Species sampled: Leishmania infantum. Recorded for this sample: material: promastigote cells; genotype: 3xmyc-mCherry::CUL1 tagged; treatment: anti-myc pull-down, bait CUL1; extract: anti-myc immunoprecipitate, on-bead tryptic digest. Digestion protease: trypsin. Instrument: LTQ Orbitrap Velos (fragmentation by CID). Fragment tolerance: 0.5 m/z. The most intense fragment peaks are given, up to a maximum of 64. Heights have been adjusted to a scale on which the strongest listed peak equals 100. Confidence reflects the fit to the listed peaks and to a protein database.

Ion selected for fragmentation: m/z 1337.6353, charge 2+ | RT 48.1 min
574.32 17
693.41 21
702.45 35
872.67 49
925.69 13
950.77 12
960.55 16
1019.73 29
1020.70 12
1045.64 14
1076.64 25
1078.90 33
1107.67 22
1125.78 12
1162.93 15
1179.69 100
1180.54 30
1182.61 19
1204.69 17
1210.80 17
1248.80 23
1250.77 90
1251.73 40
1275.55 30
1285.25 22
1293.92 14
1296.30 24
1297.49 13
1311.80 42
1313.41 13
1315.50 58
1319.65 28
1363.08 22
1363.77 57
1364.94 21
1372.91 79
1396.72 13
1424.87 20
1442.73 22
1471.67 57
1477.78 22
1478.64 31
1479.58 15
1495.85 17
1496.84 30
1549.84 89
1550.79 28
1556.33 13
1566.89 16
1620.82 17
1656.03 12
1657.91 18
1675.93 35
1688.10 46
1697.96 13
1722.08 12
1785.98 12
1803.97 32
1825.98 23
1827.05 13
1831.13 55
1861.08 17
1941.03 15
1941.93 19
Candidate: TFTDVVADEFGELAC[+57.0215]FGLGAQSPSR
Estimated probability: 99%
Other possibilities: none
Formula: C117H176N30O40S; Backbone bonds with an ion: 11 of 24; Measured neutral mass: 2673.256 Da
Peak labels: {"574.32": "y5", "702.45": "y7", "872.67": "y9", "1019.73": "y10", "1179.69": "y11", "1250.77": "y12", "1363.77": "y13", "1549.84": "y15", "1825.98": "y17", "1941.03": "y18", "1125.78": "b10", "1182.61": "b11", "1311.80": "b12", "1424.87": "b13", "1495.85": "b14", "960.55": "b9-H2O", "1107.67": "b10-H2O", "1477.78": "b14-H2O", "1020.70": "y10 13C", "1180.54": "y11 13C", "1251.73": "y12 13C", "1364.94": "y13 13C", "1550.79": "y15 13C", "1827.05": "y17 13C", "1941.93": "y18 13C"}